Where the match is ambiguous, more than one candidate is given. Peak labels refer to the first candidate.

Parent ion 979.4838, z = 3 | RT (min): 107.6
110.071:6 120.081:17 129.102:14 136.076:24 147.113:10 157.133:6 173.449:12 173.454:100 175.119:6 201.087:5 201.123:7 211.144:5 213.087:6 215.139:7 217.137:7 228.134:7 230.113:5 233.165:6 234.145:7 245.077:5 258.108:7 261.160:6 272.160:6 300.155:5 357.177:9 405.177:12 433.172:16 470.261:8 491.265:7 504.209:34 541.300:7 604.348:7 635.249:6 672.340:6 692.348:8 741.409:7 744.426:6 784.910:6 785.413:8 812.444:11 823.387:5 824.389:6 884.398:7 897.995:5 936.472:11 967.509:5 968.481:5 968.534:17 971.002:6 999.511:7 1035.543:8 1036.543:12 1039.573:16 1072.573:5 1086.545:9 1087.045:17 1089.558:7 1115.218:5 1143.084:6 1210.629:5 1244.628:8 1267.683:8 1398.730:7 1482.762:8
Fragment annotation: y1+ +K at 147.113, y4+ +C[Carbamidomethyl]AI at 491.265, y5+ +L at 604.348, y6+ +H at 741.409, y7+ +A at 812.444, y9+ +GV at 968.534, y10+ +A at 1039.573, y12+ +DL at 1267.683, y13+ +M at 1398.730, y18++ at 971.002, y19++ +G at 999.511, y21++ +SS at 1086.545, y22++ +L at 1143.084, b2+ +QT at 230.113, y1-H2O+ at 129.102, b2-NH3+ at 213.087, b4-NH3+ at 433.172, b5-NH3+ at 504.209, b6-NH3+ at 635.249, int. AGV at 228.134, int. DLA at 300.155, int. VQE at 357.177, H immonium at 110.071, Y immonium at 136.076, y21++ M+1 at 1087.045
Putative IDs:
1. QTGYAMLSSGSVQEVMDLAGVAHLC[Carbamidomethyl]AIK, firm
Formula: C125H206N34O41S3
Mass error: +1.8 ppm
Cleavages seen: 14 of 27
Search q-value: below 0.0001
Protein match: Pyruvate-ferredoxin/flavodoxin oxidoreductase (por, A0AA86AQI5)
Location: 135-162
Taxon: Sulfurospirillum multivorans
Order not shown by the fragments: Q1-T2, G3-M6, S11-V15, D17-L18, G20-V21, C25-I27

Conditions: The study's record names Sulfurospirillum multivorans and Sulfurospirillum cavolei NBRC 109482. Digestion was done with trypsin. Instrument = Orbitrap Fusion; fragmentation = HCD.